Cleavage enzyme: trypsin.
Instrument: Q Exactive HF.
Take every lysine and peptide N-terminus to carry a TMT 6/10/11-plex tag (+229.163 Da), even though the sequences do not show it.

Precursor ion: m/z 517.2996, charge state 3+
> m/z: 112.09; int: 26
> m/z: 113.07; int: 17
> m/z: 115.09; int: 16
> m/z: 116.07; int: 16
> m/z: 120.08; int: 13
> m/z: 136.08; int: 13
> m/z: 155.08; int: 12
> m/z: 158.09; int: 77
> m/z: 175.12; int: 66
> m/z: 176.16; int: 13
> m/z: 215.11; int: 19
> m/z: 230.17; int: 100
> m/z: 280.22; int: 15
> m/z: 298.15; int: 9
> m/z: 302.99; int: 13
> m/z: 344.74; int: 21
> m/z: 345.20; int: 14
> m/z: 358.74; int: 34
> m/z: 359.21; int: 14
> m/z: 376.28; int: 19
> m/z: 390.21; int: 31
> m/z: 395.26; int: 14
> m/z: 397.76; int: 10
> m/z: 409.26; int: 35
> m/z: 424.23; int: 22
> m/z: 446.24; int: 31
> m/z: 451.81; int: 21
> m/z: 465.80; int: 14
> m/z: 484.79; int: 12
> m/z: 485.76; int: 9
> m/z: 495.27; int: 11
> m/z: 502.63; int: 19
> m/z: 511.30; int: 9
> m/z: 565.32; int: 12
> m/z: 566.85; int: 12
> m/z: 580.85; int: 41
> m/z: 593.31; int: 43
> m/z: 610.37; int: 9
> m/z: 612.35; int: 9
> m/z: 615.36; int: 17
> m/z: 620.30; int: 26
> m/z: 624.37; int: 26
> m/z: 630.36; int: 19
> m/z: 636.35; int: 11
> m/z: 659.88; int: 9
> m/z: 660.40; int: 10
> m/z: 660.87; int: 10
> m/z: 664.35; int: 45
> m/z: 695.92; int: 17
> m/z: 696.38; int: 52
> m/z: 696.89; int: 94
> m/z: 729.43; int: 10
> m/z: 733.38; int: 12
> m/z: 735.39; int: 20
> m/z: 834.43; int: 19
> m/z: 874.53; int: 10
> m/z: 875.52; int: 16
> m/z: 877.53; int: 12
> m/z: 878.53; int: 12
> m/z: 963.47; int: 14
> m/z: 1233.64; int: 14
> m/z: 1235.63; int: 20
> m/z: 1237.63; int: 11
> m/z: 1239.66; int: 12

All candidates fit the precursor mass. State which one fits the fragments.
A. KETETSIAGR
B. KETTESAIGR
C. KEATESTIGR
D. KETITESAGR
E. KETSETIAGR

Candidate D. b and y ions matched in the spectrum: 8 for A, 7 for B, 5 for C, 12 for D and 8 for E.

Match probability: 0.99
Peak annotations:
112.09 immonium R-NH3
158.09 y1-NH3
175.12 y1
215.11 y2-NH3
230.17 tag ion
358.74 b2++
390.21 y4
409.26 b3++
465.80 b4++
511.30 parent-H2O+++
580.85 b6++
615.36 b7-H2O++
620.30 y6
624.37 b7++
659.88 b8++
733.38 y7
834.43 y8
963.47 y9